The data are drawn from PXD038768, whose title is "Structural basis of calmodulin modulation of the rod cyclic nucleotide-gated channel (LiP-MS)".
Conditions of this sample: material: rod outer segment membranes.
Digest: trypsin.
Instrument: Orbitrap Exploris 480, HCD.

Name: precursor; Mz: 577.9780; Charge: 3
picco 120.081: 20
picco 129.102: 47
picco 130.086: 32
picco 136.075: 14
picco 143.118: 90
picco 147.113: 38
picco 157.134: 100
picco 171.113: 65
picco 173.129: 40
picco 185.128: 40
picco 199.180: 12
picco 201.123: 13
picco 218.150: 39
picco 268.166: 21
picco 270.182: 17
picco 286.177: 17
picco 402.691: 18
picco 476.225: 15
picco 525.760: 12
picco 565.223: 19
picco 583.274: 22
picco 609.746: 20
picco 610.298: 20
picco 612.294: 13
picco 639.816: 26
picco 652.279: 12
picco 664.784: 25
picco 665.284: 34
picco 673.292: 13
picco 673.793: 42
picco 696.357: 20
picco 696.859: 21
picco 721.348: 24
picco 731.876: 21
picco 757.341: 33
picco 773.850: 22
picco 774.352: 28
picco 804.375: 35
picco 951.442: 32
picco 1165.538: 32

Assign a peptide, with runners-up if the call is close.
AVVALIDVFH[Carbamidomethyl]QYSGR (high)

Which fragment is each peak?
120.081: imm(F) | 136.075: imm(Y) | 143.118: a2 | 171.113: b2 | 270.182: b3 | 402.691: y6 2+ | 476.225: y7 2+ | 525.760: y8 2+ | 583.274: y9 2+ | 610.298: y5 | 639.816: y10 2+ | 696.357: y11 2+ | 696.859: y11 2+ isotope | 731.876: y12 2+ | 804.375: y6 | 951.442: y7 | 1165.538: y9

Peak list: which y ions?
y5, y6, y7, y8, y9, y10, y11 and y12.

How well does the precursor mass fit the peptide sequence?
Error in ppm: +1.0 (calculated m/z 577.9774).